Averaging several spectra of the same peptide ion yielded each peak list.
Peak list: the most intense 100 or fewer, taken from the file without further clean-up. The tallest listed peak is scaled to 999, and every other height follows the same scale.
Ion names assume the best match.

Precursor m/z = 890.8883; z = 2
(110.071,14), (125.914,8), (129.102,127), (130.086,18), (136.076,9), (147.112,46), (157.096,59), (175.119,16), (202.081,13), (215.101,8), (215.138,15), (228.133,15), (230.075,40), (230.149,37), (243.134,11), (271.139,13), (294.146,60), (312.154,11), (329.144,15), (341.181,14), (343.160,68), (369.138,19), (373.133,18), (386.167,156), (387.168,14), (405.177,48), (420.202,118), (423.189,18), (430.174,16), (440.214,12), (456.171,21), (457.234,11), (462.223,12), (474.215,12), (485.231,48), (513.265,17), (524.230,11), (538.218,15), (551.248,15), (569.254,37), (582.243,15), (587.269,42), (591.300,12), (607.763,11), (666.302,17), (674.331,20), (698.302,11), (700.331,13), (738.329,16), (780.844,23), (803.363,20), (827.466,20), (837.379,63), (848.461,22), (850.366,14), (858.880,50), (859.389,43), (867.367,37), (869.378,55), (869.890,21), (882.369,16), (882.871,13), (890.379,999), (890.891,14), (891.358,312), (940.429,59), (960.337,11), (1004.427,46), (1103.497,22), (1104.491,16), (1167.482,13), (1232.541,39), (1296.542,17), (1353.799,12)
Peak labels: y1 147.112; y2 294.146; y3 423.189; y4 538.218; y6 738.329; y7 867.367; y8 1004.427; y9 1167.482; y10 1296.542; y11++ 698.302; b1 157.096; b2 271.139; b3 386.167; b4 485.231; y1-NH3 130.086; y2-CH4SO 230.149; y3-H2O 405.177; y4-CH4SO 474.215; y6-CH4SO 674.331; y7-CH4SO 803.363; y8-CH4SO 940.429; y9-CH4SO 1103.497; y10-CH4SO 1232.541; y11-CH4SO++ 666.302; b3-NH3 369.138; a1 129.102; a4 457.234; p-CH4SO++ 858.880; p-NH3++ 882.369; p++ 890.891; internal-ND-CO 202.081; internal-DV 215.101; internal-ND 230.075; internal-NDV 329.144; internal-EYH 430.174; imm H 110.071; imm Y 136.076; b3 isotope 387.168; p-CH4SO++ isotope 859.389; p-NH3++ isotope 882.871; y9-CH4SO isotope 1104.491
Putative peptide: [Carbamyl]-LNDVEYHESIDEM[Oxidation]K [99%]
PTMs: carbamylation on the N-terminus and oxidation on M13
Explained intensity: 38%
Cleavages seen: 12 of 13
Protein: Bacterioferritin (bfr, P0ABD3)
Position in protein: 40-53
Taxon: Escherichia coli

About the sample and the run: The sample was obtained from Escherichia coli. The fragments were produced by HCD.